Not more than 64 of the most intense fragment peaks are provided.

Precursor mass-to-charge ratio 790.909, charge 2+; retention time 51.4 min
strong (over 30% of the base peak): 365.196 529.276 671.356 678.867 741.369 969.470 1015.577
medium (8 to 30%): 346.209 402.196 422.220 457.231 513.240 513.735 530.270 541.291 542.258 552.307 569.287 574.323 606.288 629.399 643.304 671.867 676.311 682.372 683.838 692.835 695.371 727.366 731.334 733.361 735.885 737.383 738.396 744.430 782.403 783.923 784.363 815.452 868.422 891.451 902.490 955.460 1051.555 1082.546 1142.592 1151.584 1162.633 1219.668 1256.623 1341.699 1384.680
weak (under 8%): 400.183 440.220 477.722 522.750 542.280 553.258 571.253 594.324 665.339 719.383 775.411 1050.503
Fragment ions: 552.31 = y4, 737.38 = y6 +GQ, 868.42 = y7 +M, 969.47 = y8 +T, 1082.55 = y9 +L, 1256.62 = y11 +SS, 1384.68 = y12 +Q, 692.84 = y12 2+, 741.37 = y13 2+ +P, 1142.59 = b11, 719.38 = y6-H2O, 1151.58 = y10-H2O, 683.84 = y12-H2O 2+, 594.32 = b6-H2O, 695.37 = b7-H2O, 400.18 = int(PQSS)
Peptide matches:
* VPQSSLTMGQLYEK	almost certain
Modified residues: none
Share of listed intensity explained: 27%
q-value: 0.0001
Precursor neutral mass: 1579.803 Da
Cleavage: one end was not made by the enzyme

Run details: organism=Homo sapiens. Digested with trypsin. The instrument in this experiment was timsTOF Pro.